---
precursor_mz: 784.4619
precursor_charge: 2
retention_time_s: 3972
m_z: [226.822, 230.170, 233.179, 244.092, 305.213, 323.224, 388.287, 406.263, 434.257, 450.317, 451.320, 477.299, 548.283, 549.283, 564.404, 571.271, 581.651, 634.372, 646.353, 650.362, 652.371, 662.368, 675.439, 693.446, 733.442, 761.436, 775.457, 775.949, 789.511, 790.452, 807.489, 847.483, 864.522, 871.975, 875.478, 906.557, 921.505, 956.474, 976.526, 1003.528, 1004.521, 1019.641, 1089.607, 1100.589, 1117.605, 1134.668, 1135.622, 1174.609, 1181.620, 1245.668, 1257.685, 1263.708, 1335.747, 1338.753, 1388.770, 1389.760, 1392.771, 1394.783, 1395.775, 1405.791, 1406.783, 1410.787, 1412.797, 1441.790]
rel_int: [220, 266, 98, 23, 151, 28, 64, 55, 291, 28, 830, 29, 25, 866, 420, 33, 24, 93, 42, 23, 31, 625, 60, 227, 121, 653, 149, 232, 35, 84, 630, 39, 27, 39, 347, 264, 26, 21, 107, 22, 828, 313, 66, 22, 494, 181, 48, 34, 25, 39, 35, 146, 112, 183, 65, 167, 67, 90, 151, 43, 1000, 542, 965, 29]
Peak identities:
* 549.283 = b2
* 451.320 = y1
* 1004.521 = b6
* 761.436 = b4
* 807.489 = y4
* 662.368 = b3
* 1117.605 = b7
* 564.404 = y2
* 875.478 = b5
* 1019.641 = y6
* 434.257 = b1
* 906.557 = y5
* 775.949 = precursor-NH3(2+)
* 693.446 = y3
* 1134.668 = y7
* 305.213 = whole tag
* 775.457 = precursor-H2O(2+)
* 733.442 = a4
* 976.526 = a6
* 634.372 = a3
* 1089.607 = a7
* 675.439 = y3-H2O
* 406.263 = a1
* 847.483 = a5
* 244.092 = int NE
Match: [TMTpro]-EDLVNEIK[TMTpro]
Probability: 99%
Modifications: a TMTpro tag on the N-terminus and a TMTpro tag on K8 | Precursor mass error: -1.4 ppm | Share of listed intensity explained: 62% | Cleavages seen: 7 of 7 | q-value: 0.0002 | Order not fixed by the main ion series: none

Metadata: Digest: trypsin. Spectra from Orbitrap Fusion Lumos.